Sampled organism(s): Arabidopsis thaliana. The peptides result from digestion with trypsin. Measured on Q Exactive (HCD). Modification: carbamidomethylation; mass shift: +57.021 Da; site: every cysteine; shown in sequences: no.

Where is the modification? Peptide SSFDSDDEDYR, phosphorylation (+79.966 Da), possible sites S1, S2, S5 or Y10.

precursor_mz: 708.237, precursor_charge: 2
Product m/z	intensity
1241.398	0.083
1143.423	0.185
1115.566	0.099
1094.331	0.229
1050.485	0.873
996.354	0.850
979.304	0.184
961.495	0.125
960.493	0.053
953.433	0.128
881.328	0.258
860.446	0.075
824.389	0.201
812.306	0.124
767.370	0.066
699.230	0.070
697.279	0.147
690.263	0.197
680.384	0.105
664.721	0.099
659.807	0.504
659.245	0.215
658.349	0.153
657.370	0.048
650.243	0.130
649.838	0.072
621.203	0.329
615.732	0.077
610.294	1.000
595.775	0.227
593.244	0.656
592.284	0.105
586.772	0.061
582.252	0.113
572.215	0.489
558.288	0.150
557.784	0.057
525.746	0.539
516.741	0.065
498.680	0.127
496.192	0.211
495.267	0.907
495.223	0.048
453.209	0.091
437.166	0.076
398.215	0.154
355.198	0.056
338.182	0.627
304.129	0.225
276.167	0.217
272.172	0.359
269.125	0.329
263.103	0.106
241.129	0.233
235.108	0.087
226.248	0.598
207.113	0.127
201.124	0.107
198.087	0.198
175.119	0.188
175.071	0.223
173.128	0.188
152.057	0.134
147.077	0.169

SSFDS[Phospho]DDEDYR, with S5 as the site. Judged by b(2) at 175.071, y(7) at 979.304 and y(8) at 1094.331, the fit is to S5 and not to S2. S5 accounts for b(2) at 175.071, y(7) at 979.304 and y(8) at 1094.331, which S1 cannot do. On the basis of y(2) at 338.182, y(5) at 697.279 and y(6) at 812.306, the site that fits is S5, not Y10.

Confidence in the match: 0.99
Peak assignments: a(2) (147.077), b(2) (175.071), y(1) (175.119), b(3)-H2O (304.129), y(2) (338.182), b(4) (437.166), y(3) (453.209), y(8)-H3PO4++ (498.680), y(9)-H3PO4++ (572.215), y(4) (582.252), y(10)-H3PO4++ (615.732), y(9)++ (621.203), prec-H3PO4++ (659.245), y(10)++ (664.721), y(5) (697.279), prec-H2O++ (699.230), y(6) (812.306), y(7)-H3PO4 (881.328), y(7) (979.304), y(8)-H3PO4 (996.354), y(8) (1094.331), y(9)-H3PO4 (1143.423), y(9) (1241.398)